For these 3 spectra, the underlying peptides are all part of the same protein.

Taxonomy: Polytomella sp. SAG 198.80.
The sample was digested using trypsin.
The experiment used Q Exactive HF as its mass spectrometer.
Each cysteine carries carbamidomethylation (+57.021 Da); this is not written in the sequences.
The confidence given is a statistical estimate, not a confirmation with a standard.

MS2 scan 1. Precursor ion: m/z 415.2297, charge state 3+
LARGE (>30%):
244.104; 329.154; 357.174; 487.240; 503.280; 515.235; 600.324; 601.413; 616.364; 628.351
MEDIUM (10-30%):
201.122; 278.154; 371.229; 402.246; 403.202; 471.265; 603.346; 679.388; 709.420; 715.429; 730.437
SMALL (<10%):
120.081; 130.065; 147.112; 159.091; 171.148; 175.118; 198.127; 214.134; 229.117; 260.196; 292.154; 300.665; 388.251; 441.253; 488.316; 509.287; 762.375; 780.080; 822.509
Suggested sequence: GRDWIIDQIK (firm, 99%)
Annotation: 147.11 = y(1); 159.09 = imm(W); 260.20 = y(2); 329.15 = b(3); 357.17 = internal IDQ; 371.23 = y(3)-NH3; 388.25 = y(3); 487.24 = a(4); 503.28 = y(4); 515.24 = b(4); 616.36 = y(5)

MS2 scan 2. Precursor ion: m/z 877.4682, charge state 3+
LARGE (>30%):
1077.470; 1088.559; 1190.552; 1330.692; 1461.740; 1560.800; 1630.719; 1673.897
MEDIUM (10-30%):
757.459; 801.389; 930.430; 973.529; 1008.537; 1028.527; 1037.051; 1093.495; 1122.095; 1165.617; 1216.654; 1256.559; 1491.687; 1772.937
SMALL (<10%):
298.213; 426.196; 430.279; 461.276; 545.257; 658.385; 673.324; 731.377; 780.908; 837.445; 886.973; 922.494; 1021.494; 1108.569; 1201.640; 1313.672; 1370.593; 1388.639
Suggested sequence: TAQSGLGTAAVIVMNKDTDVIDAIAR (firm, 99%)
Annotation: 430.28 = y(4); 658.39 = y(6); 731.38 = y(13) 2+; 757.46 = y(7); 780.91 = y(14) 2+; 837.45 = y(15) 2+; 886.97 = y(16) 2+; 922.49 = y(17) 2+; 973.53 = y(9); 1008.54 = y(19) 2+; 1028.53 = y(20)-NH3 2+; 1037.05 = y(20) 2+; 1088.56 = y(10); 1122.10 = y(22) 2+; 1165.62 = y(23) 2+; 1216.65 = y(11); 1313.67 = y(12)-NH3; 1330.69 = y(12); 1461.74 = y(13); 1560.80 = y(14); 1673.90 = y(15); 1772.94 = y(16)

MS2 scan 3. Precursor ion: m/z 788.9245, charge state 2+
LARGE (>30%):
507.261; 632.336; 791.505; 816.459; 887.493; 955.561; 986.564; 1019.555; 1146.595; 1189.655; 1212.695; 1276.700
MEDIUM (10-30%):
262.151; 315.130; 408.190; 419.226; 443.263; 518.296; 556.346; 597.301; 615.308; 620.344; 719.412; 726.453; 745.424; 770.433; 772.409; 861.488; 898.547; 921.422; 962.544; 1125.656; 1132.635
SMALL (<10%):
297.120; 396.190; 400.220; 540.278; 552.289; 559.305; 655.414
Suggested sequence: TAQSGLGTAAVIVM(ox)NK (firm, 99%)
Annotation: 408.19 = y(3); 443.26 = y(4)-CH4SO; 507.26 = y(4); 540.28 = b(6)-H2O; 556.35 = y(5)-CH4SO; 597.30 = b(7)-H2O; 615.31 = b(7); 620.34 = y(5); 655.41 = y(6)-CH4SO; 719.41 = y(6); 726.45 = y(7)-CH4SO; 861.49 = y(8); 955.56 = y(10)-CH4SO; 962.54 = y(9); 1019.56 = y(10); 1125.66 = y(12)-CH4SO; 1132.64 = y(11); 1189.66 = y(12); 1212.70 = y(13)-CH4SO; 1276.70 = y(13)

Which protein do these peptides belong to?
NADH dehydrogenase [ubiquinone] flavoprotein 1, mitochondrial (PPAR00522_LOCUS14001, A0A7S0V3A3, Polytomella parva).

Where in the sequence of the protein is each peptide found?
GRDWIIDQIK (77-86), TAQSGLGTAAVIVMNK (349-364), TAQSGLGTAAVIVMNKDTDVIDAIAR (349-374).

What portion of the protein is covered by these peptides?
Coverage: 36 of 466 residues, 8%.